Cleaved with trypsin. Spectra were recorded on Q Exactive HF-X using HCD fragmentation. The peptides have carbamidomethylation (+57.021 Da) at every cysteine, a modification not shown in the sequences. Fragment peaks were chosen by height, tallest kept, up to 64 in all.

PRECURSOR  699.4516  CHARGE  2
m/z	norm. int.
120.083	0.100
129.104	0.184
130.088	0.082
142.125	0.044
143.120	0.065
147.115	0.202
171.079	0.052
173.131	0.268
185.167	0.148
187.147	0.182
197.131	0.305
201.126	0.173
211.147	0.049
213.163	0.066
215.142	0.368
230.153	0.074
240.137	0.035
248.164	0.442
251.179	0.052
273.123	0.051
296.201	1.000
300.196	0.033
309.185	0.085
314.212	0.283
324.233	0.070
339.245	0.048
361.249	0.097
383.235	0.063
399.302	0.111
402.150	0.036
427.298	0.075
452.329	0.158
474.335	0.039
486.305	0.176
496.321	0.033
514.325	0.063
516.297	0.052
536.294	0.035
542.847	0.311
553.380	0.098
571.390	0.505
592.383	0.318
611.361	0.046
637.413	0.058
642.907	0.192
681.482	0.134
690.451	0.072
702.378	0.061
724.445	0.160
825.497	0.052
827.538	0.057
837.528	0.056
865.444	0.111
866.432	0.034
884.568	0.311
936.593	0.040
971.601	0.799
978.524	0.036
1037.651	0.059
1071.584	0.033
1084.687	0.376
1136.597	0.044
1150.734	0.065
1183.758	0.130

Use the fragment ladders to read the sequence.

The neutral mass of the precursor (m/z 699.4516, 2+) is 1396.889 Da.

Stepping through the y ions from the C-terminus, beginning from water plus a proton (19.018):
y1 147.115: +128.097 = K
y2 248.164: +101.049 = T
y3 361.249: +113.085 = L/I
y4 474.335: +113.086 = L/I
y5 571.390: +97.055 = P
y? 884.568: +313.178 = an unresolved gap
y? 971.601: +87.033 = S
y? 1084.687: +113.086 = L/I
y? 1183.758: +99.071 = V
End of the y ladder to MH+: 214.14 = tentatively L/I + T, order unknown

b series (read from the N-terminus; start 1.007, a proton):
b2 215.142: +214.135 = tentatively L/I + T, order unknown
b3 314.212: +99.070 = V
b4 427.298: +113.086 = L/I
b? 1037.651: +610.353 = an unresolved gap
b? 1150.734: +113.083 = L/I
Whole peptide (MH+, less water) minus the last b ion: 229.15 = tentatively K + T, order unknown

Reading, N- to C-terminus: [214.135 Da]VLS[313.178 Da]PLLTK (unresolved stretches are given as masses). Read L as L or I.

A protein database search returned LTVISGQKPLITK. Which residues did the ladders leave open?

LT accounts for the 214.135 gap (calc. 214.132).
GQK accounts for the 313.178 gap (calc. 313.175).
The peptide's calculated mass is 1396.865 Da.

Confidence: secure, 99%
Labelled peaks:
- b3-H2O, 296.201
- y9, 971.601
- y5, 571.390
- y2, 248.164
- y10, 1084.687
- b2, 215.142
- y11++, 592.383
- y8, 884.568
- y10++, 542.847
- b2-H2O, 197.131
- b3, 314.212
- int(TV-CO), 173.131
- y1, 147.115
- y12++, 642.907
- y1-H2O, 129.104
- a2, 187.147
- y9++, 486.305
- int(TV), 201.126
- int(KPLI), 452.329
- int(VI-CO), 185.167
- y6-H2O, 681.482
- y11, 1183.758
- a4, 399.302
- y5-H2O, 553.380
- y3, 361.249
- y1-NH3, 130.088
- b4, 427.298
- y2-H2O, 230.153
- precursor-H2O++, 690.451
- int(PLI), 324.233
- int(VI), 213.163
- b11, 1150.734
- b10, 1037.651
- int(SGQ), 273.123
- int(PL), 211.147
- int(KPL), 339.245
- y4, 474.335
- int(VIS), 300.196
- b5-H2O, 496.321